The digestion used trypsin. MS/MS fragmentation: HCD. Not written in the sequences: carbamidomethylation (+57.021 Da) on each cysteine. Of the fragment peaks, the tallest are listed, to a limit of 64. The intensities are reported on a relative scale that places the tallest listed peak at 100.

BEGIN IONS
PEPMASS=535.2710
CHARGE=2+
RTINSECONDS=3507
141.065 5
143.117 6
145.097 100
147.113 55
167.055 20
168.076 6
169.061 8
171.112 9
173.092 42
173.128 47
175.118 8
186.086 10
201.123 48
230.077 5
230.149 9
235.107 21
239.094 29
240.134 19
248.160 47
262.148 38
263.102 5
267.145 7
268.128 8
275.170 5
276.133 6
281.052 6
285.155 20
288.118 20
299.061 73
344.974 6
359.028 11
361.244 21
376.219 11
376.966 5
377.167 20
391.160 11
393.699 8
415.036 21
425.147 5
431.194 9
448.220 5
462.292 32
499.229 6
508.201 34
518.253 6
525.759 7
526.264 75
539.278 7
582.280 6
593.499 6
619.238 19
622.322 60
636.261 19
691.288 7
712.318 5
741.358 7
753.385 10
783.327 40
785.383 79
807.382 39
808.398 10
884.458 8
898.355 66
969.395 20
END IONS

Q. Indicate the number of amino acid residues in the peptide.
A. Peptide length = 9 residues.

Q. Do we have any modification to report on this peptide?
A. No.

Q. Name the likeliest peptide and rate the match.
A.
- QGVYCTLTK | 0.99

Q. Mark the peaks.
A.
m/z 147.113: y1
m/z 168.076: b2-H2O
m/z 169.061: b2-NH3
m/z 186.086: b2
m/z 230.149: y2-H2O
m/z 248.160: y2
m/z 267.145: b3-H2O
m/z 268.128: b3-NH3
m/z 285.155: b3
m/z 361.244: y3
m/z 425.147: internal YCT
m/z 431.194: b4-NH3
m/z 448.220: b4
m/z 462.292: y4
m/z 526.264: precursor-H2O^2
m/z 622.322: y5
m/z 691.288: b6-H2O
m/z 785.383: y6
m/z 884.458: y7

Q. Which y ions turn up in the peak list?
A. y1, y2, y3, y4, y5, y6 and y7.

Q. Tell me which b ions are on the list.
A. b2, b3 and b4.